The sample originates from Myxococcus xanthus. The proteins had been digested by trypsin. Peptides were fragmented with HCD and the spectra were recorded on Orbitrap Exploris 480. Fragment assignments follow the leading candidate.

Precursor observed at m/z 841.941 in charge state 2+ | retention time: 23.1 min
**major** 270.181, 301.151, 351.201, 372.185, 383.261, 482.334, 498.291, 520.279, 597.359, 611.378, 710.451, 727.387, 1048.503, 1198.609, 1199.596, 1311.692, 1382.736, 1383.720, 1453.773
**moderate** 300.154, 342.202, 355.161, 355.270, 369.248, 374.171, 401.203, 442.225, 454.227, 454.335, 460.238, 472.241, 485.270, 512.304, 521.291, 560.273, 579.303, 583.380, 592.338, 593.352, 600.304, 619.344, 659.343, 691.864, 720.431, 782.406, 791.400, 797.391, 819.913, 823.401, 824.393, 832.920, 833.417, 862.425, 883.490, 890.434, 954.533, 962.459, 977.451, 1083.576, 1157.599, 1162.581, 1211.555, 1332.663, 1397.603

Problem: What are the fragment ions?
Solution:
* 300.154 = internal AID
* 301.151 = b3+
* 351.201 = y3+
* 355.161 = b4-NH3+
* 372.185 = b4+
* 485.270 = b5+
* 592.338 = y6+
* 600.304 = b6+
* 691.864 = y13++
* 720.431 = y7+
* 727.387 = y14++
* 782.406 = y15-H2O++
* 832.920 = precursor-H2O++
* 833.417 = precursor-NH3++
* 883.490 = y8+
* 954.533 = y9+
* 1083.576 = y10+
* 1162.581 = b11+
* 1198.609 = y11+
* 1311.692 = y12+
* 1332.663 = b13+
* 1382.736 = y13+
* 1453.773 = y14+

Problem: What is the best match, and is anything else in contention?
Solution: TQAAIDEAYKAGIFGK
ID confidence: 99%